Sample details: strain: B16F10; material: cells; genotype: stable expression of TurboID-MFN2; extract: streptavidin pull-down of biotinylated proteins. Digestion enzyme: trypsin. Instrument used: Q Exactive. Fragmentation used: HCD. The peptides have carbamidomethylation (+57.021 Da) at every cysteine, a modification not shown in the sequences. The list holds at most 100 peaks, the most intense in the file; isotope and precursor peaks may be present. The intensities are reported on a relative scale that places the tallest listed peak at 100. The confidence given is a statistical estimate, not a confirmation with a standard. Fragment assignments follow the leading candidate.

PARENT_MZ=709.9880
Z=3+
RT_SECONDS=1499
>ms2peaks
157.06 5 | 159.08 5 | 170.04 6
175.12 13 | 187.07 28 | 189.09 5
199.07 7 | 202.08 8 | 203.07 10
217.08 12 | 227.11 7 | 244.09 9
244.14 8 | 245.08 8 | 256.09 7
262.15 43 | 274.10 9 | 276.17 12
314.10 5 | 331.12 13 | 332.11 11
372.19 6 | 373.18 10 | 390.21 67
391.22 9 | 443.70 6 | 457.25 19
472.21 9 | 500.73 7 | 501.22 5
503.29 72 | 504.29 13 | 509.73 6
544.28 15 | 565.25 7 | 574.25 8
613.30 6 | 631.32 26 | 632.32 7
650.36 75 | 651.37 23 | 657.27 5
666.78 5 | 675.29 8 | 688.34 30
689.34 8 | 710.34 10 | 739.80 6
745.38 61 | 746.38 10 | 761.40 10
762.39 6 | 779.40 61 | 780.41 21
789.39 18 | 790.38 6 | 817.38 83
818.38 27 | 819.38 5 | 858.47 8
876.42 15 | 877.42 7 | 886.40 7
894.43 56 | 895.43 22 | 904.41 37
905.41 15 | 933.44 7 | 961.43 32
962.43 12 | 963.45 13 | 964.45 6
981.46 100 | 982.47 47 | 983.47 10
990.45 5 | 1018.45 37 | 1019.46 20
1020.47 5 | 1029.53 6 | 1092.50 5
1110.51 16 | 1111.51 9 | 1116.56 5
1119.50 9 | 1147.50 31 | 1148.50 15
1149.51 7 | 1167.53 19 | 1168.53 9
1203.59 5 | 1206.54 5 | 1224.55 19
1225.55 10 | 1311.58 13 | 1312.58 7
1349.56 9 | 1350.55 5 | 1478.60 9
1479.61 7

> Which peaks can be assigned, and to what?
y1 +R: 175.12
y2 +S: 262.15
y3 +Q: 390.21
y4 +L: 503.29
y5 +F: 650.36
y6 +E: 779.40
y7 +D: 894.43
y8 +S: 981.46
y9 +E: 1110.51
y10 +G: 1167.53
y11 +G: 1224.55
y12 +S: 1311.58
b2 +SR: 244.14
b4 +VN: 457.25
b5 +S: 544.28
b6 +S: 631.32
b7 +G: 688.34
b8 +E: 817.38
b9 +S: 904.41
b10 +G: 961.43
b11 +G: 1018.45
b11^2: 509.73
b12 +E: 1147.50
b12^2: 574.25
b14 +SD: 1349.56
b14^2: 675.29
b15 +E: 1478.60
b15^2: 739.80
y3-17: 373.18
y6-18: 761.40
y7-18: 876.42
y8-18: 963.45
y9-18: 1092.50
y11-18: 1206.54
b2-17: 227.11
b6-18: 613.30
b9-18: 886.40
b9-18^2: 443.70
b10-18^2: 472.21
b11-18^2: 500.73
b11-17^2: 501.22
b12-18^2: 565.25
a8: 789.39
a10: 933.44
a12: 1119.50
internal-GE-28: 159.08
internal-GE: 187.07
internal-NS: 202.08
internal-SD: 203.07
internal-GGE: 244.09
internal-DE: 245.08
internal-SGE-18: 256.09
internal-SGE: 274.10
internal-ESD-18: 314.10
internal-GESG: 331.12
internal-ESD: 332.11
y3 iso1: 391.22
y4 iso1: 504.29
b6 iso1: 632.32
y5 iso1: 651.37
b7 iso1: 689.34
y6 iso1: 780.41
a8 iso1: 790.38
b8 iso1: 818.38
y7-18 iso1: 877.42
y7 iso1: 895.43
b9 iso1: 905.41
b10 iso1: 962.43
y8 iso1: 982.47
y8 iso2: 983.47
b11 iso1: 1019.46
b11 iso2: 1020.47
y9 iso1: 1111.51
b12 iso1: 1148.50
b12 iso2: 1149.51
y10 iso1: 1168.53
y11 iso1: 1225.55
y12 iso1: 1312.58
b15 iso1: 1479.61

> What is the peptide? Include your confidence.
SRVNSSGESGGESDEFLQSR
Estimated probability: 99%
Probable co-eluting peptide: SESSGNLPSVADTR (2+), giving b2 217.08, y2 276.17, y7 745.38, y8 858.47, y10 1029.53, y11 1116.56, y12 1203.59